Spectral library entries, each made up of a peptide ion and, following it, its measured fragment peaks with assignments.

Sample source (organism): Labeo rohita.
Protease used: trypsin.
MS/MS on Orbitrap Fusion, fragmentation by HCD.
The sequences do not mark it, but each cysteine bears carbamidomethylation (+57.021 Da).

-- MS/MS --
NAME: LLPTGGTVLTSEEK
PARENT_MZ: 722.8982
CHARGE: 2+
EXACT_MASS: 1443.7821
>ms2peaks
102.0540 <46> Imm-E
110.0705 <33>
120.0795 <65>
127.0853 <112>
129.0649 <34>
129.1011 <77> y1-H2O
130.0854 <39> y1-NH3
136.0745 <142>
147.1116 <65> y1
155.0802 <34>
171.1113 <186> internal PT-CO
173.0902 <76>
173.1267 <38> internal TV-CO
173.4583 <41>
173.4769 <240>
175.1172 <85>
183.0749 <87>
199.1061 <214> internal PT
199.1787 <330> a2
200.1065 <42>
201.1215 <33> internal TV
212.1014 <93>
217.1346 <31>
221.1249 <31>
227.1734 <112> b2
238.1161 <31>
240.0979 <37>
258.1069 <97>
258.1405 <47> y2-H2O
276.1577 <64>
280.1270 <35>
283.1393 <51>
287.1707 <36>
304.1596 <98>
311.1313 <35>
313.1492 <52> internal PTGG
331.1947 <54>
368.1539 <69>
370.2081 <34>
388.2159 <155>
396.1866 <31>
414.1924 <36> internal PTGGT
425.1862 <107>
443.2098 <36>
492.2270 <65> y4
495.2515 <34>
513.2629 <38> internal PTGGTV
517.2585 <93>
544.2684 <46>
562.2682 <37>
593.2723 <120> y5
600.8033 <121> y12-H2O++
607.2796 <33>
609.8104 <999> y12++
616.3254 <52>
626.3516 <33>
658.3461 <33>
670.7996 <32>
674.3043 <31>
687.3593 <110>
691.3054 <33>
705.3392 <31>
706.3569 <139> y6
731.3304 <61>
732.3355 <67>
786.4122 <47>
800.4428 <68>
805.4258 <83> y7
820.3578 <69>
844.4151 <45>
845.4053 <60>
870.4185 <32>
887.4688 <187>
888.4744 <195>
906.4783 <44> y8
963.4928 <96> y9
967.4247 <138>
1000.5726 <35>
1001.5588 <40>
1002.5219 <67>
1011.3953 <34>
1020.5119 <456> y10
1038.4625 <70>
1057.5897 <47>
1058.5701 <45>
1103.5499 <48> y11-H2O
1114.5951 <102>
1115.6040 <146>
1121.5576 <432> y11
1123.5769 <39>
1131.5511 <110>
1139.5012 <92>
1140.4884 <39>
1141.4915 <68>
1202.6023 <32>
1218.6110 <364> y12
1227.6260 <35>
1242.6584 <32>
1243.6633 <43>
1291.6360 <88>
Confidence: 0.99

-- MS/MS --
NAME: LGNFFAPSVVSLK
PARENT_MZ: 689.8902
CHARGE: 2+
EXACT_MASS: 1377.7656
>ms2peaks
115.0855 <30>
120.0797 <167> Imm-F
129.1010 <68> y1-H2O
130.0851 <35> y1-NH3
136.0746 <57>
143.0803 <91>
143.1164 <51> a2
147.1118 <126> y1
159.0904 <106>
171.1114 <124> b2
172.0704 <75> internal GN
173.4582 <76>
173.4771 <428>
175.1173 <34>
185.0910 <50> internal PS
185.1634 <47>
187.0853 <209>
187.1431 <41>
188.1410 <30>
193.0959 <31>
197.1268 <33>
202.0954 <56>
217.0960 <34>
230.0904 <123>
234.1220 <233> internal NF-CO
240.1316 <32>
242.1476 <42>
256.9675 <40>
260.1949 <84> y2
261.1573 <32>
262.1164 <79> internal NF
266.1479 <77> internal PSV-H2O
267.1470 <71> internal FF-CO
272.1740 <56>
273.1582 <32>
274.1160 <41>
284.1582 <86> internal PSV
285.1538 <553> b3
291.1431 <42>
295.1419 <63> internal FF
319.1381 <123> internal GNF
341.2155 <55>
343.1732 <34>
347.1368 <41>
347.2264 <222> y3
355.1924 <42> internal APSV
355.2353 <42>
365.2236 <31> y7++
366.1773 <44> internal FFA
376.1812 <43>
383.2260 <101> internal PSVV
387.2006 <168>
404.2270 <211> a4
409.1845 <73> internal NFF
421.1852 <140>
432.2209 <119> b4
446.2951 <146> y4
449.1792 <80>
452.2494 <30>
458.2375 <30>
466.2026 <32> internal GNFF
470.2538 <55> internal PSVVS
484.2476 <42>
492.2196 <64>
506.2712 <53>
519.2942 <31>
520.2158 <91>
534.2673 <187>
545.3588 <41> y5
546.2841 <30>
551.2898 <48> a5
562.2615 <46> b5-NH3
565.3270 <38>
579.2852 <38> b5
583.3323 <46>
605.3022 <85>
633.3104 <65>
650.3284 <47> b6
711.4348 <44> y7-H2O
729.4455 <999> y7
729.5947 <34>
782.4665 <30> y8-H2O
793.3472 <58>
800.4814 <810> y8
811.3673 <120>
815.3736 <41>
877.5218 <51>
908.3657 <83>
924.4501 <47>
947.5474 <783> y9
963.5036 <80>
1019.4025 <77>
1034.5393 <57>
1036.4276 <97>
1037.5369 <82>
1094.6130 <188> y10
1104.5997 <52>
1149.5206 <127>
1208.6934 <31>
1265.6741 <118> y12
Confidence: 0.99

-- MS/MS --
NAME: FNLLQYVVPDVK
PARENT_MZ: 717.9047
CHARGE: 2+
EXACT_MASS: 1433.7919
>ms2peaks
101.0695 <20> Imm-Q
102.0539 <24>
107.8842 <22>
110.0706 <23>
111.3626 <21>
115.2673 <20>
116.0172 <22>
119.3675 <30>
120.0795 <348> Imm-F
129.1009 <82> y1-H2O
130.0851 <34> y1-NH3
131.1158 <22>
134.3132 <28>
136.0749 <76> Imm-Y
143.1164 <29>
147.1113 <71> y1
159.0899 <31>
172.7935 <32>
173.4636 <268>
173.4828 <232>
199.1786 <66>
200.1378 <51> internal NL-CO
213.0847 <75> internal PD
217.0953 <84>
228.1320 <51> internal NL
230.4690 <32>
234.1221 <62> a2
242.1479 <69> internal LQ
245.0897 <101> b2-NH3
246.1793 <312> y2
262.1163 <999> b2
272.1503 <29>
292.1249 <48> internal QY
312.1534 <117> internal VPD
330.1778 <92>
341.2156 <92> internal NLL
355.2309 <35> internal LLQ
362.2053 <33> internal YVV
364.4201 <34>
375.1993 <470> b3
391.1960 <69> internal QYV
405.2106 <56> internal LQY
409.8370 <33>
440.2424 <43> y4-H2O
443.2619 <57>
458.2570 <992> y4
458.3294 <63>
460.2859 <39> a4
488.2855 <51> b4
504.2781 <39> internal LQYV
557.3232 <231> y5
558.3378 <48>
569.9241 <39>
616.3405 <61> b5
656.3898 <151> y6
819.4534 <288> y7
860.4801 <32>
930.4844 <118> y8-NH3
931.4994 <38>
947.5093 <271> y8
1060.5963 <165> y9
1173.6826 <64> y10
Confidence: 0.99

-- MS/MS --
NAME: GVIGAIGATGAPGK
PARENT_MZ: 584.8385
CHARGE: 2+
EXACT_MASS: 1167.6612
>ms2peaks
101.0705 <39>
102.0539 <71>
110.0705 <125>
115.0850 <37>
119.7504 <34>
120.0798 <229>
120.0880 <36>
121.3546 <37>
127.0847 <45> internal PG-CO
129.1011 <590> a2
130.0850 <206> y1-NH3
130.5938 <35>
136.0744 <248>
143.1168 <123> internal IG-CO
144.0797 <99>
145.0961 <83> internal AT-CO
147.1117 <353> y1
151.5692 <37>
155.0805 <42> internal PG
157.0955 <139> b2
157.1326 <84>
159.0759 <45> internal TG
159.0898 <44>
168.0340 <47>
171.1117 <136> internal IG
173.0906 <136> internal AT
173.1270 <102>
173.4600 <167>
173.4791 <460>
175.1174 <193>
182.0586 <45>
183.1113 <60>
187.1060 <123> y2-NH3
187.1429 <48>
195.0866 <56>
196.5075 <43>
197.1266 <89>
198.1231 <68>
199.0701 <44>
201.1226 <94>
204.1322 <116> y2
207.1103 <68>
211.1180 <57>
215.1382 <54>
225.1588 <58>
228.1323 <63>
239.1118 <501>
242.1485 <188> internal IGA
244.1635 <239>
257.1582 <76>
260.1949 <83>
270.1800 <73> b3
283.1752 <62> y3-H2O
284.4639 <50>
285.1543 <233>
299.1687 <82> internal GAIG
301.1850 <999> y3
315.2017 <50>
325.1848 <97>
327.1988 <124> b4
352.1958 <166>
370.2434 <159> a5
398.2370 <311> b5
422.7588 <173>
429.2436 <92> y5
442.2238 <67>
470.2154 <68>
472.2535 <139>
512.7441 <128>
530.2867 <114> y6
531.7911 <227>
569.2824 <65>
571.3208 <66>
572.3207 <97>
593.3618 <106>
599.3091 <82>
601.3300 <146> y7
650.3518 <67>
658.3480 <905> y8
771.4273 <456> y9
795.4484 <63>
803.3862 <65>
814.4807 <80>
815.4745 <164>
824.4553 <72> y10-H2O
842.4617 <129> y10
878.1710 <55>
890.4894 <65>
899.4863 <660> y11
929.5609 <81>
950.4374 <62>
1012.5630 <86> y12
Confidence: 0.99

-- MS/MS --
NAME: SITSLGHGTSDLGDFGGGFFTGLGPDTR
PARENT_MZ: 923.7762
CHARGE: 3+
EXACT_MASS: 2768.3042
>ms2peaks
102.6116 <61>
102.7293 <69>
102.7354 <35>
120.0708 <73>
120.0798 <868> Imm-F
121.4281 <37>
173.1273 <324> a2
173.4662 <506>
173.4851 <172>
175.1178 <83> y1
185.1651 <44>
201.1220 <193> b2
205.0961 <61> internal FG
228.6402 <49>
235.1060 <66>
267.1453 <59>
276.1658 <953> y2
291.1451 <103>
302.1701 <98> b3
303.1107 <75>
319.1373 <91> internal FGGG
356.1915 <138>
357.2475 <62>
404.6774 <57>
438.2124 <122>
455.2612 <467>
488.2456 <248> y4
533.2438 <93>
545.2678 <927> y5
568.3445 <548>
571.2764 <62>
658.3472 <172> y6
659.3586 <98>
671.8205 <72>
715.3714 <796> y7
730.8343 <70>
747.8866 <93>
773.3712 <62> b16++
813.3832 <77>
813.9066 <92>
816.4204 <999> y8
821.8829 <68>
830.3818 <192> b18++
840.3423 <84>
848.3949 <76> y17-H2O++
854.4264 <101> b9
868.4242 <69>
870.9183 <158>
871.4197 <186>
963.4908 <802> y9
1028.4526 <74>
1040.4821 <106>
1056.4973 <272> b11
1088.4865 <70>
1110.5632 <179> y10
1111.5514 <121>
1137.4883 <63>
1141.5232 <166> b24++
1142.5018 <105>
1167.5803 <268> y11
1169.5757 <218> b12
1224.5880 <280> y12
1226.6012 <143> b13
1234.6112 <144>
1281.6215 <404> y13
1283.6161 <124>
1285.5706 <84>
1328.7648 <150>
1341.6304 <477> b14
1488.7167 <99> b15
1489.6846 <101>
1659.7639 <139> b18
Confidence: 0.99

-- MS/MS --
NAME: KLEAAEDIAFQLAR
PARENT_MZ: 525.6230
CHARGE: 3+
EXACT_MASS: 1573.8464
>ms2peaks
102.0539 <156> Imm-E
103.0528 <41>
103.4335 <39>
109.0987 <40>
110.0704 <43>
110.3761 <44>
114.2563 <43>
120.0794 <644> Imm-F
129.1011 <248>
130.0638 <90>
130.0852 <111>
133.0592 <60>
136.0743 <164>
147.1118 <124>
157.1316 <65>
173.0530 <114>
173.0889 <57>
173.1272 <70>
173.4706 <999>
173.4883 <84>
175.1176 <222> y1
185.1633 <95>
186.1226 <97>
187.0675 <81>
201.0847 <183>
201.1212 <285>
204.1329 <82>
270.1046 <66>
284.1223 <80>
301.0577 <62>
359.2365 <176> y3
387.1397 <71>
487.2938 <297> y4
513.3015 <100> b5
634.3615 <585> y5
638.2444 <74>
663.2855 <84>
692.3303 <186>
698.3245 <103>
705.4016 <361> y6
718.3676 <139>
719.3813 <113>
745.4420 <142>
757.3655 <609> b7
831.4449 <130>
870.4542 <101> b8
942.4832 <113>
1239.9656 <75>
Confidence: 0.99